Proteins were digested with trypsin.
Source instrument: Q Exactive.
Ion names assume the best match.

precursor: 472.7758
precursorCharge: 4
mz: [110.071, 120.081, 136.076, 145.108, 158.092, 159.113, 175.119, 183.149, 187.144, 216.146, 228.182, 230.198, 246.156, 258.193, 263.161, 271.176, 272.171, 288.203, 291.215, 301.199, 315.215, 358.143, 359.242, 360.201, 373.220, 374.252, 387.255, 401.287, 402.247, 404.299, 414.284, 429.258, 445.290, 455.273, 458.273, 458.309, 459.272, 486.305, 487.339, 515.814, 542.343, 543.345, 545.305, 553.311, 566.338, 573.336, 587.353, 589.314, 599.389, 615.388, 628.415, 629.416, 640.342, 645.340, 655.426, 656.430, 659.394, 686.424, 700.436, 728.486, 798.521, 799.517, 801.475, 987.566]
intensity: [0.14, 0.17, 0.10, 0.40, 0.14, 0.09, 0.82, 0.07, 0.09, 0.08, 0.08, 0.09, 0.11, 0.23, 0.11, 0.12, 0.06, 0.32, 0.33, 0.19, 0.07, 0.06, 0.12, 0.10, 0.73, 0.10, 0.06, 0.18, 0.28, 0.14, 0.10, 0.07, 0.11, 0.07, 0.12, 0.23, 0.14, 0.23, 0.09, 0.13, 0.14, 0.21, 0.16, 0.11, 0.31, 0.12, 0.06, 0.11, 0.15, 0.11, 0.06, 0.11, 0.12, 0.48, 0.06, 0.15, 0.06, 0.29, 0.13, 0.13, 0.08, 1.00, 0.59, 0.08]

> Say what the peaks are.
175.119 y1 +R
288.203 y2 +I
645.340 y5 +PME
459.272 y6²⁺ +K(itraq4)
515.814 y7²⁺ +L
566.338 y8²⁺ +T
659.394 y10²⁺ +SV
258.193 b1 +(itraq4)-L
373.220 b2 +D
158.092 y1-NH3
271.176 y2-NH3
553.311 b4-H2O
640.342 b5-H2O
230.198 a1
358.143 internal PME
487.339 internal TLK(itraq4)
145.108 tag ion

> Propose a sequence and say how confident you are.
(itraq4)-LDPTSVTLK(itraq4)PMEIR
Certainty: near certain, 99%

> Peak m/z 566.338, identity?
That's y8²⁺ at m/z 566.338, in other words the last 8 residues (TLKPMEIR), charge 2+.

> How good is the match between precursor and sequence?
The computed m/z is 472.7759; the error is therefore -0.1 ppm.

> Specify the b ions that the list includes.
b1 and b2.

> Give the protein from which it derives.
Lysosomal alpha-mannosidase (Man2b1, O09159), residues 986 to 999.